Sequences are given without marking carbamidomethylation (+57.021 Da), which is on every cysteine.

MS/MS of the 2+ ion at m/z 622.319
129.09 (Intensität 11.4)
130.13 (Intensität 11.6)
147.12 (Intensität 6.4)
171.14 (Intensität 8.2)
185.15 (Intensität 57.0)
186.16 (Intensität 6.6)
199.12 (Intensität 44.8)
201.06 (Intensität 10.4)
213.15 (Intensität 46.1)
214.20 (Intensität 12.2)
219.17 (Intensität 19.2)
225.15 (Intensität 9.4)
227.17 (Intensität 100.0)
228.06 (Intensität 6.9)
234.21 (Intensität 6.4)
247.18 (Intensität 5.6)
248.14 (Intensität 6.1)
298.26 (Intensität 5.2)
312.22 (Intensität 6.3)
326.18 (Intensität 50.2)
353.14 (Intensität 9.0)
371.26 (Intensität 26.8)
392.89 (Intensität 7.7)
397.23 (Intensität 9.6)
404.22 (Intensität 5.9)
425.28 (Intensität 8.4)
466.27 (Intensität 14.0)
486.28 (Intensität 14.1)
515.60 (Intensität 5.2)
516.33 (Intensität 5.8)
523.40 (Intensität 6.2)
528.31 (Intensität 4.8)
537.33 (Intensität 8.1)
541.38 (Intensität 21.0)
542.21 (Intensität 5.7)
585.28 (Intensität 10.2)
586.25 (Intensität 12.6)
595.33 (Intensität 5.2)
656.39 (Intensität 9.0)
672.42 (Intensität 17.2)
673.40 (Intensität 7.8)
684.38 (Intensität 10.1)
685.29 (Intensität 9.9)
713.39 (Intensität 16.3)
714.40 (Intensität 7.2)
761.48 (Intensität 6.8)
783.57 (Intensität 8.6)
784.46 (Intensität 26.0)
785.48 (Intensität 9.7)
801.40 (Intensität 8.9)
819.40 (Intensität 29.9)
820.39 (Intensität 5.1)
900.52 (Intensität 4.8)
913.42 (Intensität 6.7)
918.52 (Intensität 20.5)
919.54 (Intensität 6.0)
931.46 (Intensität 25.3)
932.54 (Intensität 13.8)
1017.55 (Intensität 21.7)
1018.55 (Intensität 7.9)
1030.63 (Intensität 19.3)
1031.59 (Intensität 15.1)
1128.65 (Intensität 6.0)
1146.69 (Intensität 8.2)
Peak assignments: {"147.12": "y1 +K", "234.21": "y2 +S", "371.26": "y3 +H", "486.28": "y4 +D", "585.28": "y5 +V", "672.42": "y6 +S", "819.40": "y7 +F", "918.52": "y8 +V", "1017.55": "y9 +V", "1146.69": "y10 +E", "227.17": "b2 +PE", "326.18": "b3 +V", "425.28": "b4 +V", "129.09": "y1-H2O", "130.13": "y1-NH3", "353.14": "y3-H2O", "801.40": "y7-H2O", "900.52": "y8-H2O", "1128.65": "y10-H2O", "199.12": "a2", "298.26": "a3", "397.23": "a4", "673.40": "y6 isotope", "820.39": "y7 isotope", "919.54": "y8 isotope", "1018.55": "y9 isotope"}
ID: PEVVFSVDHSK [very strong, 99%]
Chemical formula: C56H86N14O18
Theoretical neutral mass: 1242.6245 Da
Share of listed intensity explained: 49%
Bonds covered: 10 of 10
Taxon: Mycolicibacterium smegmatis

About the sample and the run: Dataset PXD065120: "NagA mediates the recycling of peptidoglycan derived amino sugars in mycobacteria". Sample from Mycolicibacterium smegmatis. Experimental condition: material: whole cells; medium: Middlebrook 7H9; time: mid-exponential phase (OD600 0.8); genotype: nagA deletion mutant. The protease used was trypsin. Tandem mass spectra were obtained on Orbitrap Fusion. Fragment tolerance: 0.5 m/z.